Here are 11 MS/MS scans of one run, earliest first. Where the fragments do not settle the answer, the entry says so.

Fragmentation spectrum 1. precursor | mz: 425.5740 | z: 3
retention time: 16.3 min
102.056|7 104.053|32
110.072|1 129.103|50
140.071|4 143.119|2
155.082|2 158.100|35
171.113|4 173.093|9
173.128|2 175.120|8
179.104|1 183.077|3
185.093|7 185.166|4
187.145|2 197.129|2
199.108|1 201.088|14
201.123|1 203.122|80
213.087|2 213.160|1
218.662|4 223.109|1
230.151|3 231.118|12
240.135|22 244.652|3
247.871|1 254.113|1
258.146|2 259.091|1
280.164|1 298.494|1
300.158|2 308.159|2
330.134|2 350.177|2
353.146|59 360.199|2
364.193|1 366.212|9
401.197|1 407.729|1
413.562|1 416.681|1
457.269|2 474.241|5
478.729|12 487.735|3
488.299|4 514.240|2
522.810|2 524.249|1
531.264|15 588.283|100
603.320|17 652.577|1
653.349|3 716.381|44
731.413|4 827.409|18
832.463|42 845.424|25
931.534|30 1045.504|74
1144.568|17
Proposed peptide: no peptide assigned

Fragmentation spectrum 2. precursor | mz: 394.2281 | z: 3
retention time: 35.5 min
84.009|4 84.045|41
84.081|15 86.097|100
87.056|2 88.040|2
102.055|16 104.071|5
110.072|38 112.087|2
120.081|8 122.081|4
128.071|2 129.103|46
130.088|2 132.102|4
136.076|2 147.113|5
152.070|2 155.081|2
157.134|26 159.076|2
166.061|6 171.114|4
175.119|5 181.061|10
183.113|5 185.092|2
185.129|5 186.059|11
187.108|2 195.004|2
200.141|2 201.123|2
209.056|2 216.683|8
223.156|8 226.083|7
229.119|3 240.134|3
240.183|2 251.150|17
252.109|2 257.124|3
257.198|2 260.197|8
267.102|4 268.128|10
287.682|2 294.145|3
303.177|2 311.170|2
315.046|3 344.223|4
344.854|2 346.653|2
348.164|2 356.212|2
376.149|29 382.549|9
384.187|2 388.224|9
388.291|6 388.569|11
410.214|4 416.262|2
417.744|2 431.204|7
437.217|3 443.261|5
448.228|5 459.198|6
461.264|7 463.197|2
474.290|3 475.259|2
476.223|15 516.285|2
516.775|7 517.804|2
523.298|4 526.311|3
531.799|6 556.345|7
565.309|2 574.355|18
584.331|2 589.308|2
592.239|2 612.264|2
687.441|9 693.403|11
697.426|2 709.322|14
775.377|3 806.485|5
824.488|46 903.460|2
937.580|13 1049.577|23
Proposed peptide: ENIHIGEKKL (98%)
Fragment assignments:
immonium E-H2O: 84.045
immonium K-NH3: 84.081
immonium L/I: 86.097
immonium N: 87.056
a1: 102.055
immonium H: 110.072
y1: 132.102
internal IG: 171.114
internal IH-CO: 223.156
b2-H2O: 226.083
internal IH: 251.150
internal KK: 257.198
y2: 260.197
y5²⁺: 287.682
y6²⁺: 344.223
precursor-H2O³⁺: 388.224
y3: 388.291
internal HIGE: 437.217
internal GEKK: 443.261
b4-H2O: 476.223
b9-H2O²⁺: 516.285
b9-NH3²⁺: 516.775
y9-NH3²⁺: 517.804
y9²⁺: 526.311
y5-H2O: 556.345
y5: 574.355
b5-H2O: 589.308
y6: 687.441
b7-H2O: 775.377
y7-H2O: 806.485
y7: 824.488
b8-H2O: 903.460
y8: 937.580
b9: 1049.577

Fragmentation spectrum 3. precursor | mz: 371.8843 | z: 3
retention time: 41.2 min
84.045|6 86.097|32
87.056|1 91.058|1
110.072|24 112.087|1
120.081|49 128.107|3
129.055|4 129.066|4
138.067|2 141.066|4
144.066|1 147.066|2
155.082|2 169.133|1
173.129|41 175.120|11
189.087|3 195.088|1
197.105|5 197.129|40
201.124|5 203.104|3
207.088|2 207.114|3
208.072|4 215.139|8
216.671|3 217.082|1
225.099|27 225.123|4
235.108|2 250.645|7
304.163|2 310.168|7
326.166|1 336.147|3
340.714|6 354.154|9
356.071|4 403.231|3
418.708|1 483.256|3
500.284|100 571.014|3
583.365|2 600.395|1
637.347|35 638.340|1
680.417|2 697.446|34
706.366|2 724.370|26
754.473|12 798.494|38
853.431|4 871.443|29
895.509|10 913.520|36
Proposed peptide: SIDTPGVIRR (85%)
Fragment assignments:
immonium L/I: 86.097
immonium R-NH3: 112.087
a2: 173.129
y1: 175.120
b2: 201.124
y6-NH3²⁺: 340.714
y5-NH3: 583.365
y5: 600.395
y6-NH3: 680.417
y6: 697.446
y7: 798.494
y8-H2O: 895.509
y8: 913.520
Another precursor seems to contribute: ELFSHPVER (3+), giving y2 304.163, y3 403.231, y4 500.284, y6 724.370, y7 871.443

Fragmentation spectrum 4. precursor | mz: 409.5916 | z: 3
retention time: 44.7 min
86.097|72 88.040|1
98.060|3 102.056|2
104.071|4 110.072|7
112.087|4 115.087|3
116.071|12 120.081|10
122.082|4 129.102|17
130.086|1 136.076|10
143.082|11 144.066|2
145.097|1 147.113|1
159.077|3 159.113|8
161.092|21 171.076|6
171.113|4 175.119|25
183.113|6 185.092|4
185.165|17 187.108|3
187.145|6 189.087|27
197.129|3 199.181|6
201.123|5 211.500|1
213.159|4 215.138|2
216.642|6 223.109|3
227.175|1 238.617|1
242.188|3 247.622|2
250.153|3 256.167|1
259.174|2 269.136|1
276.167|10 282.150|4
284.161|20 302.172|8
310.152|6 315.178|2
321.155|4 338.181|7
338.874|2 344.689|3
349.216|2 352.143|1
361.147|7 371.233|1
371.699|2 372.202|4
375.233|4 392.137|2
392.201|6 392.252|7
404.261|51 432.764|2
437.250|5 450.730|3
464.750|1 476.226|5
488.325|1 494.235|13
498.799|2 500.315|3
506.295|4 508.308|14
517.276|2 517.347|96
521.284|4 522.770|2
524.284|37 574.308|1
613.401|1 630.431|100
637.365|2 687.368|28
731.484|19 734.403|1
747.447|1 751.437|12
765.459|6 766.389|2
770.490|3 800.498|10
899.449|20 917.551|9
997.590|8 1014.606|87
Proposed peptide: not identified

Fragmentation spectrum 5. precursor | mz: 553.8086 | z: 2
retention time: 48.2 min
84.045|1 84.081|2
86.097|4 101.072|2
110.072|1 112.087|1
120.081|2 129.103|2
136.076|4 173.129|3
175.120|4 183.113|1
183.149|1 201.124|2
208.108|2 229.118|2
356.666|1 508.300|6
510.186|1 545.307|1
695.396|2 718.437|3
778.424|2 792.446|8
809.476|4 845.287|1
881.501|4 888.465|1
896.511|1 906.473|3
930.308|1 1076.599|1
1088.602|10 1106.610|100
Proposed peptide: no peptide assigned

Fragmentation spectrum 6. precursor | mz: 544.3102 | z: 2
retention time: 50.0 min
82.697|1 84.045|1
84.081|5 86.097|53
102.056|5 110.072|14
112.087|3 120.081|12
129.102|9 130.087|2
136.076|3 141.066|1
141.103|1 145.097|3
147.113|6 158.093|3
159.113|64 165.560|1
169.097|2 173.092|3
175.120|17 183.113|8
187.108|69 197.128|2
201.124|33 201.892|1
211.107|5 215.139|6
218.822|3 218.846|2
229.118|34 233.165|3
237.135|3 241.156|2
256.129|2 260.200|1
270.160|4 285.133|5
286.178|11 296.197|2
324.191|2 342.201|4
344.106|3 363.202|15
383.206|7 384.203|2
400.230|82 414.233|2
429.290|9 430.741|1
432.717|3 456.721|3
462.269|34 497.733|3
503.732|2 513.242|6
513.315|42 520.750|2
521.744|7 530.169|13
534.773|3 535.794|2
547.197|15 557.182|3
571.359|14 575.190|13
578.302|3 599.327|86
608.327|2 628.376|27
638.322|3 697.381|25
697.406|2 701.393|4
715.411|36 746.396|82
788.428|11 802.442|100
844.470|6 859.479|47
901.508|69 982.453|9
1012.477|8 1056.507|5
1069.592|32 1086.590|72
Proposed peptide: SVVSSGPSVLR (90%)
Fragment assignments:
immonium L/I: 86.097
immonium R-NH3: 112.087
y1-NH3: 158.093
a2: 159.113
b2-H2O: 169.097
y1: 175.120
b2: 187.108
b3: 286.178
precursor-NH3²⁺: 535.794
y5: 571.359
y6: 628.376
y7-H2O: 697.406
y7: 715.411
y8: 802.442
y9: 901.508

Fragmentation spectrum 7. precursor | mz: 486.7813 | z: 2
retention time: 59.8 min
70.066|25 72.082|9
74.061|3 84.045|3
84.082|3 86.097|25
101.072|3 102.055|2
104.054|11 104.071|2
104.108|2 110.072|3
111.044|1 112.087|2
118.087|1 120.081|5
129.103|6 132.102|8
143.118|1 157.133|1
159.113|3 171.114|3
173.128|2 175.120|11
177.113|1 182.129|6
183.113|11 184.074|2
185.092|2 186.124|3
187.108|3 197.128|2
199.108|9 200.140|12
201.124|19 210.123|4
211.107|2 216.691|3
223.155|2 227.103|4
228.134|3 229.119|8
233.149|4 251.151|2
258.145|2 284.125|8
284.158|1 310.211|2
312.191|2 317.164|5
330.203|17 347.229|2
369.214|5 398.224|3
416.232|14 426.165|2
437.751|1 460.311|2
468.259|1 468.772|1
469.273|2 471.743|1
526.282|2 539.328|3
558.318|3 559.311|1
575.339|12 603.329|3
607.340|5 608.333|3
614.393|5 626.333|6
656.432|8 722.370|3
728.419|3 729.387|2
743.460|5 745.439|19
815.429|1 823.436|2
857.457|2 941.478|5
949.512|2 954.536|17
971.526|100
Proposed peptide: QVMGKVPTI (70%)
Fragment assignments:
immonium P: 70.066
immonium V: 72.082
immonium T: 74.061
immonium Q-NH3: 84.045
immonium K-NH3: 84.082
immonium L/I: 86.097
a1: 101.072
immonium M: 104.054
y1: 132.102
a2: 200.140
b2-H2O: 210.123
b2-NH3: 211.107
b2: 228.134
y2: 233.149
y3-H2O: 312.191
internal MGK: 317.164
y3: 330.203
internal VMGK: 416.232
b5-H2O: 526.282
y6: 614.393
b6-NH3: 626.333
y7: 745.439
b8-H2O: 823.436

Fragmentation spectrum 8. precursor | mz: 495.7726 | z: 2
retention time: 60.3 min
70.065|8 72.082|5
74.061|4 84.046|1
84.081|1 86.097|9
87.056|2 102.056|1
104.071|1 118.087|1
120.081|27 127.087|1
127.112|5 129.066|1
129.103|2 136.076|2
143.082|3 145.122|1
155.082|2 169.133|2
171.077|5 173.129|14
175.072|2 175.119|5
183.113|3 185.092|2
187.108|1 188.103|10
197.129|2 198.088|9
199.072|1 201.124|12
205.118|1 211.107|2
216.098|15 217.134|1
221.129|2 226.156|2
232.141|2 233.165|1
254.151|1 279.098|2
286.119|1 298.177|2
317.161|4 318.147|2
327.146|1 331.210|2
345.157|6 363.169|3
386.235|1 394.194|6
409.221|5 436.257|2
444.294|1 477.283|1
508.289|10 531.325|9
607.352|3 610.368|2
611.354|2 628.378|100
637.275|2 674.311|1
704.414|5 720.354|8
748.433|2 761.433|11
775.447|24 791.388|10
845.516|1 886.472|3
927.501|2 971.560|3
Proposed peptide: TNFLSVPGR (35%)
Fragment assignments:
immonium P: 70.065
immonium V: 72.082
a1: 74.061
immonium L/I: 86.097
immonium N: 87.056
immonium F: 120.081
internal PG-CO: 127.087
internal PG: 155.082
internal VP-CO: 169.133
internal LS-CO: 173.129
y1: 175.119
internal LS-H2O: 183.113
internal SV: 187.108
a2: 188.103
internal VP: 197.129
b2-H2O: 198.088
b2-NH3: 199.072
internal LS: 201.124
b2: 216.098
y2: 232.141
internal VPG: 254.151
b3-H2O: 345.157
b3: 363.169
y6-H2O: 610.368
y6-NH3: 611.354
y6: 628.378
y7: 775.447

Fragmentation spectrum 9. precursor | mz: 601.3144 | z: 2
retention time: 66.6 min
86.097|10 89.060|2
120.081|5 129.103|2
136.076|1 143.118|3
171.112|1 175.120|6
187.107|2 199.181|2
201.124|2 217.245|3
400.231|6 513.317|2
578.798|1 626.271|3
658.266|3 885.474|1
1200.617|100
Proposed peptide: unidentified

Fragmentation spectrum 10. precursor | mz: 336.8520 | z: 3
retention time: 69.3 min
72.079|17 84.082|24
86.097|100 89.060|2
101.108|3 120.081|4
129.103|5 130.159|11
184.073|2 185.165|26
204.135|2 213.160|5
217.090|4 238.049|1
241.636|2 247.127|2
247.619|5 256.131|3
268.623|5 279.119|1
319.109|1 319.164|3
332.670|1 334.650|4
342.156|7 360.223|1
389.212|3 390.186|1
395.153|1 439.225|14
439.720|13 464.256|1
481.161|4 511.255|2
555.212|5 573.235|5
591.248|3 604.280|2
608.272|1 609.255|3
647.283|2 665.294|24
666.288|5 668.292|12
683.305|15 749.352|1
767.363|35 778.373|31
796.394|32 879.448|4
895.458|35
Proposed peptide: unidentified

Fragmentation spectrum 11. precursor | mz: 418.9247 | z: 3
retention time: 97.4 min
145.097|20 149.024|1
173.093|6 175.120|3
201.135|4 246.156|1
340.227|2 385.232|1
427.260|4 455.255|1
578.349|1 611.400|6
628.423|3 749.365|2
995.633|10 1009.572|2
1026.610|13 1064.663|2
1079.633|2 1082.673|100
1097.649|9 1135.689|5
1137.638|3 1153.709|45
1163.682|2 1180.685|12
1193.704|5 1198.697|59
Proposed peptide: no peptide assigned

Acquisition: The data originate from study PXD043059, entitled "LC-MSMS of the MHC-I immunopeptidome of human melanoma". The biological source of the sample is Homo sapiens. Recorded for this sample: extract: MHC class I immunoprecipitated peptides. The peptides went into the measurement without being digested by a protease. Which instrument? orbitrap.